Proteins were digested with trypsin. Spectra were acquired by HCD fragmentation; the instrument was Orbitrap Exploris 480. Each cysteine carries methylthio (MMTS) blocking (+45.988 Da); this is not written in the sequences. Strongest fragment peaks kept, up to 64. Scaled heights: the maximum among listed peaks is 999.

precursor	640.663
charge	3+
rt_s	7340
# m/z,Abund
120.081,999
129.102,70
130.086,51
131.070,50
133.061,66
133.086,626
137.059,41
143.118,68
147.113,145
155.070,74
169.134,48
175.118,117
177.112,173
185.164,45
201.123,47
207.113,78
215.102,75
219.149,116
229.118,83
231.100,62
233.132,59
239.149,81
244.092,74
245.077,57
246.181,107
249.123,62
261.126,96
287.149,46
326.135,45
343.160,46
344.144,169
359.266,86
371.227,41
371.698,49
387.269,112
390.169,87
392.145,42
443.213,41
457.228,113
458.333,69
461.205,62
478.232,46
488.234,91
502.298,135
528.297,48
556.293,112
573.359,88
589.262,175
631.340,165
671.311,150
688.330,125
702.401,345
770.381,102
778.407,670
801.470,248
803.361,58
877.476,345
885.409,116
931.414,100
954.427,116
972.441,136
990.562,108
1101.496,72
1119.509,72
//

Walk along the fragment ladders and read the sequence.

From precursor m/z 640.663 and charge 3+, the neutral mass comes to 1918.967 Da.

y series from the C-terminal end, starting value H2O + H+ (19.018):
y1 147.113: +128.095 = K
y2 246.181: +99.068 = V
y3 359.266: +113.085 = L/I
y4 458.333: +99.067 = V
y5 573.359: +115.026 = D
y6 702.401: +129.042 = E
y7 801.470: +99.069 = V
MH+ - last y ion: 1118.50 = an unresolved gap

b fragments, read from the N-terminus, starting with one proton (1.007):
b ion 556.293: +555.286 = an unresolved gap
b ion 671.311: +115.018 = D
b ion 770.381: +99.070 = V
b ion 885.409: +115.028 = D
b ion 972.441: +87.032 = S
b ion 1119.509: +147.068 = F

Reading, N- to C-terminus: [555.286]DVDSFVEDVLVK (unresolved stretches are given as masses). Each L may be isoleucine.

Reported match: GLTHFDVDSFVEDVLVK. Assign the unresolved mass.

- GLTHF: calculated 555.281, observed 555.286
The whole peptide comes to 1918.968 Da, against 1918.967 measured.

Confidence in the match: secure
Explained peaks:
  120.08 Imm-F
  702.40 y6
  801.47 y7
  344.14 int(VED)
  671.31 b6
  147.11 y1
  972.44 b9
  954.43 b9-H2O
  885.41 b8
  457.23 int(EDVL)
  556.29 b5
  246.18 y2
  770.38 b7
  573.36 y5
  359.27 y3
  1119.51 b10
  1101.50 b10-H2O
  129.10 y1-H2O
  458.33 y4
  143.12 a2
  130.09 y1-NH3
  326.14 int(VED-H2O)
  443.21 b8++